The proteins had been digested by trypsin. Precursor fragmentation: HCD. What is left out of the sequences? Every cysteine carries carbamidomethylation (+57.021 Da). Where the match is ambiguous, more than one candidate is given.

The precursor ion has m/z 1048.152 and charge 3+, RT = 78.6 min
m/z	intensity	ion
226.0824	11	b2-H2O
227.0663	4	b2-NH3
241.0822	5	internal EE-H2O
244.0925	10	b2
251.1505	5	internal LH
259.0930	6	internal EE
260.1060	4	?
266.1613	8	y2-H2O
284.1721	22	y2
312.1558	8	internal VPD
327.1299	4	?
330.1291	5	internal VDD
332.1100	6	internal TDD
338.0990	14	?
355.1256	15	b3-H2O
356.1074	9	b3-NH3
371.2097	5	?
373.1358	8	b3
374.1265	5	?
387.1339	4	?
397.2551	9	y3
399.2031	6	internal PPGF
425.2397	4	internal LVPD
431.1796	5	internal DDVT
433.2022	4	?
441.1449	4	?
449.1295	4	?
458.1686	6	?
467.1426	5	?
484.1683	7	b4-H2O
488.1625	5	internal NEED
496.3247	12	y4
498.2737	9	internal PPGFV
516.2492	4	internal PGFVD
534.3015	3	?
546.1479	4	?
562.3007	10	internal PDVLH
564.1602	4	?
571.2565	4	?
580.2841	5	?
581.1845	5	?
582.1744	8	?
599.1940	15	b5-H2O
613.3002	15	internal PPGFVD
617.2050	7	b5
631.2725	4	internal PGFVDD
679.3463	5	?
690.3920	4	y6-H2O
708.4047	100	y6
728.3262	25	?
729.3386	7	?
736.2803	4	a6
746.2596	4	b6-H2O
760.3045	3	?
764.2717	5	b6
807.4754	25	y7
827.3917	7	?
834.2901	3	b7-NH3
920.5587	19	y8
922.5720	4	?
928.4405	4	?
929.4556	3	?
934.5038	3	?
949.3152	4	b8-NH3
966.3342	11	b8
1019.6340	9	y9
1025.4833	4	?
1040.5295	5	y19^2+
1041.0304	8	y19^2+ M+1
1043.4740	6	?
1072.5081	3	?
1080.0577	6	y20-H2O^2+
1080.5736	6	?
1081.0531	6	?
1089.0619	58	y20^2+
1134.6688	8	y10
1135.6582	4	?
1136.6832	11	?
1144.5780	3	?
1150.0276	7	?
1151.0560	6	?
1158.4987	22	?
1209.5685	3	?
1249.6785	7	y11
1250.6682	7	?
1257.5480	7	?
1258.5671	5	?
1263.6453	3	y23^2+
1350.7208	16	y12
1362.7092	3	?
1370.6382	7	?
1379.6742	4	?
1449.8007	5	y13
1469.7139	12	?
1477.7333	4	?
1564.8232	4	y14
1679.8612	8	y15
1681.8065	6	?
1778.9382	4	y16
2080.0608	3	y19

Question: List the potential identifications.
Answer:
1. ENEEDFSDPPGFVDDVTDDVLVPDVLHK (prob. 99%)

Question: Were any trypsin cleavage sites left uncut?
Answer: No, none.

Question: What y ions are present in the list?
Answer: y2, y3, y4, y6, y7, y8, y9, y10, y11, y12, y13, y14, y15, y16, y19, y20 and y23.

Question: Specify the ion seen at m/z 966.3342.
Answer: For m/z 966.3342, the assignment is b8: the first 8 residues (ENEEDFSD), charge 1+.

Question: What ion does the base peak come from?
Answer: Assignment for m/z 708.4047: y6, i.e. the last 6 residues (PDVLHK), charge 1+.